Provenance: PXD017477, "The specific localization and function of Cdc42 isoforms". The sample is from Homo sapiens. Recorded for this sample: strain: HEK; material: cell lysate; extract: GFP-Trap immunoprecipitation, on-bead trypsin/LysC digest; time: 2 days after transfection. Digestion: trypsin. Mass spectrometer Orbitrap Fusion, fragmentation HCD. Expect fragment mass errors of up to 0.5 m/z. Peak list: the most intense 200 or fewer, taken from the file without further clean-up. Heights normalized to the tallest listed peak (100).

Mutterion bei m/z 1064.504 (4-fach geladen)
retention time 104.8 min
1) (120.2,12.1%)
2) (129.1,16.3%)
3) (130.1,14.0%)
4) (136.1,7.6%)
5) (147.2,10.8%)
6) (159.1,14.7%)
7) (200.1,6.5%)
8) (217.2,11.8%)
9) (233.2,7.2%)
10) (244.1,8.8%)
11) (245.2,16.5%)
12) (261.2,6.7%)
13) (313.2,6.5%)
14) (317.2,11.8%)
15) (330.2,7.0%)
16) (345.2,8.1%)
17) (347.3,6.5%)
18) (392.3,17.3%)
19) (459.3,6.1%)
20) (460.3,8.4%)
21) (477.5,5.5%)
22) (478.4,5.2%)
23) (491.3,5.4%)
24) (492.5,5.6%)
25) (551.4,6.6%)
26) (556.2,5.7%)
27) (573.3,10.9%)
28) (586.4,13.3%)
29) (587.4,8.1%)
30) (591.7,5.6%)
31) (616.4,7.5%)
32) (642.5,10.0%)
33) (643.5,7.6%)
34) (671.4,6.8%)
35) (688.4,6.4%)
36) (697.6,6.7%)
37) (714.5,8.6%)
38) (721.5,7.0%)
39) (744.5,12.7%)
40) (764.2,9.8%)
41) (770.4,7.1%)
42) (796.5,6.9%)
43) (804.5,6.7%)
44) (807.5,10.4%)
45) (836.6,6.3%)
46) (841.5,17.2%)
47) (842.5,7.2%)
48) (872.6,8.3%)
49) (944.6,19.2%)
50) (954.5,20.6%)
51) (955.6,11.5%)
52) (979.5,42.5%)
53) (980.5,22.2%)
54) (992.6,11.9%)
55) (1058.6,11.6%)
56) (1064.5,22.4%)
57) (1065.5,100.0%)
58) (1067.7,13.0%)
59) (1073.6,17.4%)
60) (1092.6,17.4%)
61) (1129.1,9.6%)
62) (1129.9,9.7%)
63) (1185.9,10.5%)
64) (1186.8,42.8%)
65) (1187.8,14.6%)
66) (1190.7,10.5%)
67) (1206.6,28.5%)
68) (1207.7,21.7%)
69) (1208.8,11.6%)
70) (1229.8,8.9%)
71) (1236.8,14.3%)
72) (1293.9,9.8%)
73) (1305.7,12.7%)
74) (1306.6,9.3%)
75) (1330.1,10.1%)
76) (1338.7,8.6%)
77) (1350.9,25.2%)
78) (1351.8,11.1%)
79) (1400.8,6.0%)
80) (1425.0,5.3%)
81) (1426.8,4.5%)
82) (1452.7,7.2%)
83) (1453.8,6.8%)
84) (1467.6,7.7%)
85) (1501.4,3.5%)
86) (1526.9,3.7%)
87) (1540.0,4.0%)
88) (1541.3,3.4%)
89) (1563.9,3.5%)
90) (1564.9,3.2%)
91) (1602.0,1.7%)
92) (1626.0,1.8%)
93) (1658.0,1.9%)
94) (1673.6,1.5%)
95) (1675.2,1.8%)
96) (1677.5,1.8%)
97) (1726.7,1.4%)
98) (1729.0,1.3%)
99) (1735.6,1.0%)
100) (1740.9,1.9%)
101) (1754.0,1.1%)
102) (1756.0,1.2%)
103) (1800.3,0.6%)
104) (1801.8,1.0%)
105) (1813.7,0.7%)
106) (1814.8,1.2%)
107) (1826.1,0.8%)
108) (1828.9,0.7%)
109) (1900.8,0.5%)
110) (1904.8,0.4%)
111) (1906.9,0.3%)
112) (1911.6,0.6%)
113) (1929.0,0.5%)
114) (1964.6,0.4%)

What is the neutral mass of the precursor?
4253.987 Da [(m/z − 1.00728) × 4].

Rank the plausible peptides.
TASAKPDVALLDTQDVENMSDDDGWQFVNLGDQQSFGIK
Estimated probability: 0.99
Other possibilities: -

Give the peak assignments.
immonium F 120.2 | y1-H2O 129.1 | y1 147.2 | immonium W 159.1 | b4-H2O 313.2 | y3 317.2 | b5 459.3 | y5 551.4 | b6 556.2 | b12²⁺ 591.7 | b13²⁺ 642.5 | b7 671.4 | b15²⁺ 764.2 | b8 770.4 | y7 807.5 | b9 841.5 | b9 M+1 842.5 | b10 954.5 | b10 M+1 955.6 | y9 979.5 | y9 M+1 980.5 | b11 1067.7 | y10 1092.6 | y11 1206.6 | y11 M+1 1207.7 | y12 1305.7 | y12 M+1 1306.6 | y13 1452.7 | y13 M+1 1453.8 | b15 1526.9 | y14-NH3 1563.9 | y14-NH3 M+1 1564.9 | b16 1626.0